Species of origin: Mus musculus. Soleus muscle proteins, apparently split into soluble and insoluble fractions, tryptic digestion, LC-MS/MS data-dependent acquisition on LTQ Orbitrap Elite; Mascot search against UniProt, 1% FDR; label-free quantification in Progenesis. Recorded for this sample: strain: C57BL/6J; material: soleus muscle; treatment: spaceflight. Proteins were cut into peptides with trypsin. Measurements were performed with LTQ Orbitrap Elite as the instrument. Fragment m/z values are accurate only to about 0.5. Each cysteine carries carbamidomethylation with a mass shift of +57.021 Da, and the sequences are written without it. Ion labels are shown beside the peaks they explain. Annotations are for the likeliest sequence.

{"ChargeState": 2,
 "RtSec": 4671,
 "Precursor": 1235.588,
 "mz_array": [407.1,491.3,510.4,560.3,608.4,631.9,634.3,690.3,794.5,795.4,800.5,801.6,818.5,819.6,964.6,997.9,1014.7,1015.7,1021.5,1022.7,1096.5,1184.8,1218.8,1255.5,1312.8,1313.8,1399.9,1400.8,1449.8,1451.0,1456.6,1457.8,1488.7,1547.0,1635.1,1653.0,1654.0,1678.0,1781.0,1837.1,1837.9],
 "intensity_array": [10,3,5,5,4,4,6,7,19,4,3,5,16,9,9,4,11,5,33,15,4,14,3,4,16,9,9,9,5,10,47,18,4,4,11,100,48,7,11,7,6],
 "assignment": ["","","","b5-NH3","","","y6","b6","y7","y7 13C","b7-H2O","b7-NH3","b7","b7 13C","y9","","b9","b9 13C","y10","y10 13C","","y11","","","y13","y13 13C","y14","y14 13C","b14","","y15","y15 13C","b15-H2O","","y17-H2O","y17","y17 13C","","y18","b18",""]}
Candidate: AVYQDLQPVGSGAYGAVCSAVDSR
Estimated confidence: probable
Chemical formula: C105H164N30O37S | Monoisotopic mass: 2469.1594 Da | Explained intensity: 87% | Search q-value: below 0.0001 | Protein match: Mitogen-activated protein kinase 12 (Mapk12, O08911) | Observed mass: 2469.161 Da | Stretches of unproven order: A1-L6, P8-V9, G12-A13, A16-V17, S19-R24